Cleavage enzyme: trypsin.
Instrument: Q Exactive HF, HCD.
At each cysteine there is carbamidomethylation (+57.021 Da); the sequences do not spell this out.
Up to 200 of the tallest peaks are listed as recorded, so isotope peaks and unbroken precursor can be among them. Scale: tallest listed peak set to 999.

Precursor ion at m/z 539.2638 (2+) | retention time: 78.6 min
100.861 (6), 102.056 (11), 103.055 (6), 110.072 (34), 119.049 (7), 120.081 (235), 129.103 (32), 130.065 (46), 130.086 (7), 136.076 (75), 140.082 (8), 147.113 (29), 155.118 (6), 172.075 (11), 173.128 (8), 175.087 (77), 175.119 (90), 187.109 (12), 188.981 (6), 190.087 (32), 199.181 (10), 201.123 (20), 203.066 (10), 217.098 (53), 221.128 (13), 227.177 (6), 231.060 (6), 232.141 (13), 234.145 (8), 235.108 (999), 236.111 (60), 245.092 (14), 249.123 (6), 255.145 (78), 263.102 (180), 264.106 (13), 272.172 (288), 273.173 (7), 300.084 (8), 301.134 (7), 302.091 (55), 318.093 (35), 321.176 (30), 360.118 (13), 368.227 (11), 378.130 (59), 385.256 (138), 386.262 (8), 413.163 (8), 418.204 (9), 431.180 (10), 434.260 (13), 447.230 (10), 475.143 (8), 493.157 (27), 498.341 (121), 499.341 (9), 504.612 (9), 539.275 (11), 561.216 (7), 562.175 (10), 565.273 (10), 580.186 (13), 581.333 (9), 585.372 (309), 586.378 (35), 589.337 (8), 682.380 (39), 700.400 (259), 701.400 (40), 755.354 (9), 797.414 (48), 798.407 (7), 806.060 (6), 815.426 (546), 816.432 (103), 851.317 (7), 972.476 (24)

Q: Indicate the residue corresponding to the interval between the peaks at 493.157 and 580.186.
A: A residue mass of 87.032, that of serine (S), matches the observed gap of 87.029.

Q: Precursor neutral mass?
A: 1076.513 Da, found by subtracting 1.00728 from the m/z and multiplying the difference by 2.

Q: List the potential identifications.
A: DFDDSLLPR, probability 0.99

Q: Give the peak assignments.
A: 235.108: a(2), 815.426: y(7), 585.372: y(5), 272.172: y(2), 700.400: y(6), 120.081: F immonium, 263.102: b(2), 385.256: y(3), 498.341: y(4), 816.432: y(7) M+1, 175.119: y(1), 255.145: y(2)-17, 236.111: a(2) M+1, 378.130: b(3), 797.414: y(7)-18, 701.400: y(6) M+1, 586.378: y(5) M+1, 318.093: int(DDS), 493.157: b(4), 201.123: int(SL), 245.092: b(2)-18, 264.106: b(2) M+1, 360.118: b(3)-18, 580.186: b(5), 368.227: y(3)-17, 562.175: b(5)-18, 203.066: int(DS), 199.181: int(LL-28), 431.180: int(DDSL), 499.341: y(4) M+1, 386.262: y(3) M+1, 300.084: int(DDS-18), 173.128: int(SL-28), 475.143: b(4)-18, 273.173: y(2) M+1, 798.407: y(7)-17, 231.060: int(DD), 227.177: int(LL)

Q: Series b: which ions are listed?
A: b2, b3, b4 and b5.

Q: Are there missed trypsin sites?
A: The peptide contains none.